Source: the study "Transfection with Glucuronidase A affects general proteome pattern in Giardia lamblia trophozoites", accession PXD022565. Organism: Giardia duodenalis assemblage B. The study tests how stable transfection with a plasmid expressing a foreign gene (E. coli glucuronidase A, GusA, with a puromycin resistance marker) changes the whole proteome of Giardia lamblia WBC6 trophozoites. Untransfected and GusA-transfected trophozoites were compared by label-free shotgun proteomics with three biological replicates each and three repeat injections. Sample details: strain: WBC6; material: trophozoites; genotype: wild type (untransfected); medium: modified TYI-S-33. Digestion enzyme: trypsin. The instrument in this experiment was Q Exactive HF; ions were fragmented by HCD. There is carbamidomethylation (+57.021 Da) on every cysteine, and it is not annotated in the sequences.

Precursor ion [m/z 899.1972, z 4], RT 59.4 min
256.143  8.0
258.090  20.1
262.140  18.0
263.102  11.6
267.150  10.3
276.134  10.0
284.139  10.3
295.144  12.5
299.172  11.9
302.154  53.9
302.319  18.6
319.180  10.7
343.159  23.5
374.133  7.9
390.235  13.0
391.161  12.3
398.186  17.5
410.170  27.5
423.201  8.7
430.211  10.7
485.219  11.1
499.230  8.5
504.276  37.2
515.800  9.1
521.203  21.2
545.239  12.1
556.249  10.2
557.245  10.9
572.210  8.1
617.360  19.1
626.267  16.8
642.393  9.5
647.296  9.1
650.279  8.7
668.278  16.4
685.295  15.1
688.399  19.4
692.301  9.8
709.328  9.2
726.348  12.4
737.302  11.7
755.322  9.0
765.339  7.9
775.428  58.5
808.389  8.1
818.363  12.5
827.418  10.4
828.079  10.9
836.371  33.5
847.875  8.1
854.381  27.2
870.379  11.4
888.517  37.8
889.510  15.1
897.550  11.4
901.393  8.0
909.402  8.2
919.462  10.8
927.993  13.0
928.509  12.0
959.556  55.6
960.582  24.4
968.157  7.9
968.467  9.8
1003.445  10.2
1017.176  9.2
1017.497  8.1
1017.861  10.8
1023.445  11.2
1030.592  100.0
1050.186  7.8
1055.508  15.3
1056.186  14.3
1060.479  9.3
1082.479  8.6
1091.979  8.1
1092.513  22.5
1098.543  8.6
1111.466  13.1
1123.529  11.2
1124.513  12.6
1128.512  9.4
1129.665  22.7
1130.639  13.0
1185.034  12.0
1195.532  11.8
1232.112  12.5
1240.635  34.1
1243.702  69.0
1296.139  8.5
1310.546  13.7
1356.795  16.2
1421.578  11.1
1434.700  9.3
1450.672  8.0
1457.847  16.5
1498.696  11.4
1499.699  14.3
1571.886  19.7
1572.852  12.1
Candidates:
  MAVQDFFFQPHYNNPWNTLNVAAISAINKKD	very high
Modifications: none; Chemical formula: C165H241N43O46S; Mass error: +1.0 ppm; Explained intensity: 56%; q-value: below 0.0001; Precursor neutral mass: 3592.760 Da
Ions assigned: y10 = 1030.592 | y12 = 1243.702 | y7 = 775.428 | y9 = 959.556 | b3 = 302.154 | y8 = 888.517 | y4 = 504.276 | y22^2+ = 1240.635 | int(DFF) = 410.170 | int(VQD) = 343.159 | y11 = 1129.665 | y15 = 1571.886 | y6 = 688.399 | y5 = 617.360 | y2 = 262.140 | int(PHYNN) = 626.267 | y14 = 1457.847 | y13 = 1356.795 | y27^3+ = 1055.508 | y3 = 390.235 | y17^2+ = 927.993 | y22-NH3^2+ = 1232.112 | int(FF) = 295.144 | int(QDF) = 391.161 | b5 = 545.239 | int(AVQ) = 299.172 | int(DF) = 263.102 | b14^2+ = 870.379 | b4 = 430.211 | y22^3+ = 827.418 | int(FF-CO) = 267.150 | b3-H2O = 284.139 | b16-NH3^2+ = 1003.445 | int(FQ) = 276.134 | b6 = 692.301 | b17-NH3^2+ = 1060.479 | y26^3+ = 1017.176 | y10^2+ = 515.800 | int(FFQ) = 423.201 | int(PWNT) = 499.230 | y23-NH3^2+ = 1296.139 | y25^3+ = 968.157